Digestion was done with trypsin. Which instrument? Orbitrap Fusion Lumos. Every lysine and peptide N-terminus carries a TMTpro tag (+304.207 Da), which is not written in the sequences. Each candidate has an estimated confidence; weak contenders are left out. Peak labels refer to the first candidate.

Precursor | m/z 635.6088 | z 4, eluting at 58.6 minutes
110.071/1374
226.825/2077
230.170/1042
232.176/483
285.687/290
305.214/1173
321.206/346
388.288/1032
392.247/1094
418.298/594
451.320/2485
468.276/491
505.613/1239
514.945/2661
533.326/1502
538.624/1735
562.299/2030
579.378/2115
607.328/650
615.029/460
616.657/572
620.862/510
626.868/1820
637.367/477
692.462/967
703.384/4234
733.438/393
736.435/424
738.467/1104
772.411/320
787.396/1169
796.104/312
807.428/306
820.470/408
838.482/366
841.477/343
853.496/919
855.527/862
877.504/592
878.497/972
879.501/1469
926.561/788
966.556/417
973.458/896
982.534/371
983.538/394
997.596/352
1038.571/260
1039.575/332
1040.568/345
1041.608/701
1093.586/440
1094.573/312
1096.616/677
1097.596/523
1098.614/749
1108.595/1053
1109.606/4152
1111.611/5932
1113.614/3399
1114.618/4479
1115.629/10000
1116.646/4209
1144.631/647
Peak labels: y(1) +K 451.32, y(2) +Q 579.38, y(3) +I 692.46, y(4) +Y 855.53, y(5) +A 926.56, y(6) +A 997.60, b(1) +Y 468.28, b(4) +GFD 787.40, b(6) +AD 973.46, b(7)++ +K 703.38, b(8)+++ +H 514.95, b(9)++ +A 807.43, b(9)+++ 538.62, b(10)+++ +A 562.30, b(11)+++ +Y 616.66, H immonium 110.07, tag ion 305.21
Proposed peptide: YGFDADKHAAYIQK (0.99)
Modifications: only the fixed ones
Calculated mass: 2538.4052 Da
Precursor mass error: +0.3 ppm
Matched intensity: 29%
Bonds covered: 10 of 13
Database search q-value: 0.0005
Measured neutral mass: 2538.406 Da
Order not shown by the fragments: G2-D4, A5-D6